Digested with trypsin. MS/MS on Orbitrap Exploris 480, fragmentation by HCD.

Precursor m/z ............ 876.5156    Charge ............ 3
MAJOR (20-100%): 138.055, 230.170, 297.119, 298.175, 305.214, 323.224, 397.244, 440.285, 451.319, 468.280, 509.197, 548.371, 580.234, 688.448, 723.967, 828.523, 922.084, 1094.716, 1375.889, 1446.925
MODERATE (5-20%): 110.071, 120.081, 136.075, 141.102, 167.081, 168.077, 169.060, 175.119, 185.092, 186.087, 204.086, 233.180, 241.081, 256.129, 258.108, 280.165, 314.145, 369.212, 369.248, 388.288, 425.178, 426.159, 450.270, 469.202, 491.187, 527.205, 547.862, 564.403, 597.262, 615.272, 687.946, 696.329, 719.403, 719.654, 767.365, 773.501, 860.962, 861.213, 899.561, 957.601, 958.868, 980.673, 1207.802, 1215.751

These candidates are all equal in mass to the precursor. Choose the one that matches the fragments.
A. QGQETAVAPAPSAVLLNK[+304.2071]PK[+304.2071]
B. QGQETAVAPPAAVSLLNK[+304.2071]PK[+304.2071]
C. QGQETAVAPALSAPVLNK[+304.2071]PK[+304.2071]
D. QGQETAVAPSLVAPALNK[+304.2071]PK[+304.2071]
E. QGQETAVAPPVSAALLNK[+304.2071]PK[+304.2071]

D: QGQETAVAPSLVAPALNK[+304.2071]PK[+304.2071]. Tally of matched b and y ions: 11 for A, 11 for B, 11 for C, 16 for D and 11 for E.

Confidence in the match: near certain
Ions assigned:
451.319,y1+
548.371,y2+
980.673,y3+
1094.716,y4+
547.862,y4++
1207.802,y5+
1375.889,y7+
688.448,y7++
1446.925,y8+
723.967,y8++
773.501,y9++
922.084,y12++
957.601,y13++
186.087,b2+
314.145,b3+
615.272,b6+
168.077,b2-H2O+
169.060,b2-NH3+
297.119,b3-NH3+
425.178,b4-H2O+
426.159,b4-NH3+
527.205,b5-NH3+
597.262,b6-H2O+
696.329,b7-H2O+
767.365,b8-H2O+
167.081,int PS-H2O
185.092,int PS
256.129,int APS
258.108,int QE
280.165,int PSL-H2O
298.175,int PSL
369.212,int APSL
397.244,int PSLV
468.280,int PSLVA
828.523,int PALNK[+304.2071]
305.214,tag ion